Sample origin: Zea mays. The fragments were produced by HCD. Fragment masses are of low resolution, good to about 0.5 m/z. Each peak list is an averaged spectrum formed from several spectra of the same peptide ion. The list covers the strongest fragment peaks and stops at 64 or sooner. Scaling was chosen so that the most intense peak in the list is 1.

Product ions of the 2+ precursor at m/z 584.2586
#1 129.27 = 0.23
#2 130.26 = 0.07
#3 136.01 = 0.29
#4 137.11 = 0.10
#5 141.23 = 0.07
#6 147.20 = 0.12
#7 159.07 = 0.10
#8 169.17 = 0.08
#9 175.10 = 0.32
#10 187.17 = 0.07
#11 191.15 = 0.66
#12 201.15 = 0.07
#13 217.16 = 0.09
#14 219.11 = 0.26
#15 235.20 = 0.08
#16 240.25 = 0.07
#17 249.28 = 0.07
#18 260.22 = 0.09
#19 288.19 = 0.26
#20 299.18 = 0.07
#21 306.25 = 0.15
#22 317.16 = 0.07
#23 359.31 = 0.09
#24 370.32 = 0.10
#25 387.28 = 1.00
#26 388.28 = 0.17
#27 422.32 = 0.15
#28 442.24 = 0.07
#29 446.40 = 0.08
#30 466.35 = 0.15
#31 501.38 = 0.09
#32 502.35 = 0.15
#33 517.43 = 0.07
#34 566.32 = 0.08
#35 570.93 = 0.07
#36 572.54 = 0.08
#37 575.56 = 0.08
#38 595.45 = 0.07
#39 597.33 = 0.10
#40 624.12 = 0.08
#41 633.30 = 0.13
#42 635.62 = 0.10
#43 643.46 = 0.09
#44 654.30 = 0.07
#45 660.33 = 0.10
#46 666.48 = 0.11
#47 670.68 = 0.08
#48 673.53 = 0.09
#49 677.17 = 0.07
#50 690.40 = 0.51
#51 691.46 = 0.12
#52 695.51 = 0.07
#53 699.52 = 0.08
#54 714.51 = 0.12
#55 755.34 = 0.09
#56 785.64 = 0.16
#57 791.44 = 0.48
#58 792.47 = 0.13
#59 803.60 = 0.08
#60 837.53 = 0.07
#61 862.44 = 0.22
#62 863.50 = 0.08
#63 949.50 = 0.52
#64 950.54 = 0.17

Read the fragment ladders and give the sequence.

From precursor m/z 584.2586 and charge 2+, the neutral mass comes to 1166.503 Da.

The y-ion series, read from the C-terminus, with a start of 19.018 (water plus a proton):
y1 175.10: +156.08 = R
y3 387.28: +212.18 = perhaps D + P, or L/I + V (order unknown)
y4 502.35: +115.07 = D
y5 633.30: +130.95 = M
y6 690.40: +57.10 = G
y7 791.44: +101.04 = T
y8 862.44: +71.00 = A
y9 949.50: +87.06 = S
MH+ - last y ion: 218.01 = perhaps A + F, or A + M(+15.99), or C + D, or M + S (order unknown)

Reading the b ions from the N-terminus, with a proton (1.007) as the start:
b2 219.11: +218.10 = perhaps A + F, or A + M(+15.99), or C + D, or M + S (order unknown)
b3 306.25: +87.14 = S
b 666.48: +360.23 = residues left unassigned

Reading, N- to C-terminus: [218.10]SATGMD[212.18]R (unresolved stretches are given as masses).

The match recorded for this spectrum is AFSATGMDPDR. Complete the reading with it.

AF weighs 218.106, for the gap of 218.10.
PD weighs 212.080, for the gap of 212.18.
Its calculated mass is 1166.503 Da, and the precursor gives 1166.503.

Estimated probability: 99%
Annotated peaks: 175.10 -> y1; 387.28 -> y3; 502.35 -> y4; 633.30 -> y5; 317.16 -> y5^2; 690.40 -> y6; 791.44 -> y7; 862.44 -> y8; 949.50 -> y9; 219.11 -> b2; 306.25 -> b3; 666.48 -> b7; 201.15 -> b2-H2O; 288.19 -> b3-H2O; 359.31 -> b4-H2O; 517.43 -> b6-H2O; 191.15 -> a2; 575.56 -> p-H2O^2; 388.28 -> y3 13C; 691.46 -> y6 13C; 792.47 -> y7 13C; 863.50 -> y8 13C; 950.54 -> y9 13C